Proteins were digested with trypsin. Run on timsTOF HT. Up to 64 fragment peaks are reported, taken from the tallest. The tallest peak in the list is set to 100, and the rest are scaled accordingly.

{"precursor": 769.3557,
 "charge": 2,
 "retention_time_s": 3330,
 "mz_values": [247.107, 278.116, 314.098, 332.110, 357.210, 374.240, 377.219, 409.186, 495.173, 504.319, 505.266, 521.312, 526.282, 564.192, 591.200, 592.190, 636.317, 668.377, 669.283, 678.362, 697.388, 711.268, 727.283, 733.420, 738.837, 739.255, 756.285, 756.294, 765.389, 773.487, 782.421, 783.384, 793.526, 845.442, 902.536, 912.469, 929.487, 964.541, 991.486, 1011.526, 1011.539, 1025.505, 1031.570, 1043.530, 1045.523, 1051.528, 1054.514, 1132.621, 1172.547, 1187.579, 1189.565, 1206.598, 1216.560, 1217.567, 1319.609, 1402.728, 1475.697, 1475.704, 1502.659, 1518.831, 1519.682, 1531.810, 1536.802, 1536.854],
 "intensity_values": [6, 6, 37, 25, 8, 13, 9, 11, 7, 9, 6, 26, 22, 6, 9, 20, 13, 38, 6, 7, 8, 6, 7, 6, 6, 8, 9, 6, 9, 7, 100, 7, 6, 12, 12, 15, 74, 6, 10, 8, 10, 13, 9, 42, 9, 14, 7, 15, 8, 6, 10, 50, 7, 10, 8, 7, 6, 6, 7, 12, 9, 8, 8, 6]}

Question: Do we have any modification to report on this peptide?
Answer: No modifications to list.

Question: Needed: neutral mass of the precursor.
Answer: In daltons, 1536.697, from (m/z − 1.00728) × 2.

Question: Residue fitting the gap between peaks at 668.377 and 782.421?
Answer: The peaks are 114.044 apart, matching asparagine (N) with residue mass 114.043.

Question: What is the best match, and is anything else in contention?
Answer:
- DSEYNFNFFNLK (very strong)

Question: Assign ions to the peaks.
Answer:
- 374.24: y3
- 521.31: y4
- 668.38: y5
- 782.42: y6
- 929.49: y7
- 1043.53: y8
- 1206.60: y9
- 332.11: b3
- 495.17: b4
- 756.29: b6
- 357.21: y3-NH3
- 765.39: y6-NH3
- 912.47: y7-NH3
- 1189.57: y9-NH3
- 314.10: b3-H2O
- 591.20: b5-H2O
- 592.19: b5-NH3
- 739.26: b6-NH3
- 278.12: YN internal
- 409.19: FNF internal